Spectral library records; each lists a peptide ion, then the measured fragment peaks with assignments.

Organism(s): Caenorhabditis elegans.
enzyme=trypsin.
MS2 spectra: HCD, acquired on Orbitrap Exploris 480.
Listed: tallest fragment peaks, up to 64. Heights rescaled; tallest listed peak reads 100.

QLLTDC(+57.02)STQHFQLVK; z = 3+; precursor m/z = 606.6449
120.080 21 immonium F
129.102 57 y1-H2O+
130.074 11
130.086 55 y1-NH3+
133.043 17 immonium C(cam)
136.075 14
141.066 14
147.112 100 y1+
169.133 12
175.119 21
176.688 10
196.144 26
197.127 74 int. LT-H2O
214.154 61 a2+
215.138 14 int. LT
217.079 18 int. TD
224.138 25 b2-H2O+
242.150 27 b2+
246.180 41 y2+
265.014 10
276.062 13 int. DC(+57.02)
337.220 13 b3-H2O+
338.209 10 b3-NH3+
343.234 17
348.120 11
365.341 11
433.215 12
485.045 10
553.297 18 b5-H2O+
600.639 54 precursor-H2O+++
615.798 15 y10-NH3++
624.309 43 y10++
634.390 29 y5+
657.299 22 b11-H2O++
681.823 70 y11++
707.327 16
721.322 60 b12-H2O++
732.344 89 y12++
746.877 13
764.767 13
771.446 38 y6+
777.871 18 b13-H2O++
788.891 37 y13++
789.918 11
1029.457 14 b9-H2O+
1087.584 18 y9+
1218.545 16
1219.532 13
1537.377 13
Confidence in the match: high

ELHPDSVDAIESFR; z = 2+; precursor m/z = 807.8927
120.081 1 immonium F
128.290 1
138.066 3
148.998 1
150.086 1
156.076 2
175.117 3 y1+
215.137 3 a2+
234.125 2
235.119 6 int. HP
251.147 3
279.145 2
334.186 5
336.201 4
362.180 19 b3-H2O+
375.735 1
380.191 59 b3+
409.220 5 y3+
538.260 2 y4+
592.263 2 b5+
618.299 6 y11++
651.349 2 y5+
677.821 12 y12-H2O++
686.824 22 y12++
722.384 12 y6+
790.386 2
798.881 26 precursor-H2O++
837.408 5 y7+
871.947 2
893.398 3 b8+
936.487 2 y8+
937.475 2
1023.507 9 y9+
1138.538 8 y10+
1217.580 2 y11-H2O+
1235.584 100 y11+
1372.652 2 y12+
Confidence in the match: high

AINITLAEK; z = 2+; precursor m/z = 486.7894
120.080 64
129.101 38 y1-H2O+
130.049 7
130.086 13 y1-NH3+
131.081 7
136.075 20
143.117 40
147.112 23 y1+
157.097 7
157.133 100 a2+
159.075 15
166.085 39
171.112 32
173.127 61
175.118 30
181.096 32
183.112 10
185.128 24 b2+
187.143 9
195.087 33
197.128 8
199.178 8
200.139 14
201.122 22
205.100 13
215.138 30
228.133 17
243.133 18
272.161 8 y5-H2O++
288.203 7
294.154 23
299.172 9 b3+
336.705 11
347.185 10
389.717 8
395.165 9
429.234 27
441.224 11
460.275 9 y4+
463.250 8
464.259 8
478.770 7
508.262 9
509.253 10
530.300 11
561.323 23 y5+
570.269 17
572.348 60
643.382 14
660.375 7
672.408 21
674.405 12 y6+
675.321 7
693.335 18
699.309 10
703.390 38
768.332 7
788.443 55 y7+
804.438 70
830.470 10
840.404 7
857.448 10
858.421 16
875.466 34
Confidence in the match: high